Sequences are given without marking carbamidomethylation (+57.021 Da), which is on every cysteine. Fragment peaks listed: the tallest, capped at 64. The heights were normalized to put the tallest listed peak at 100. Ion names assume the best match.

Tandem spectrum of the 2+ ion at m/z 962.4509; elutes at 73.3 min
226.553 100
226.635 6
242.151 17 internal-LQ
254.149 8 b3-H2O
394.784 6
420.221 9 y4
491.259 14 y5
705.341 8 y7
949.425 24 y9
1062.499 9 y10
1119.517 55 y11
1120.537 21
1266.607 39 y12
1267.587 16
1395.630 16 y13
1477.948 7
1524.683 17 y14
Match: ASLQEEFGLEDDVATSGR
ID confidence: 99%
Mods: none | Formula: C80H126N22O33 | Calculated mass: 1922.8858 Da | Precursor error: +0.8 ppm | Bonds covered: 9 of 17 | Taxon: Fervidobacterium gondwanense

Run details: Sampled organism(s): Fervidobacterium gondwanense DSM 13020. Sample details: strain: DSM 13020; genome: CP126501. Digestion enzyme: trypsin. The instrument used was Orbitrap Exploris 480.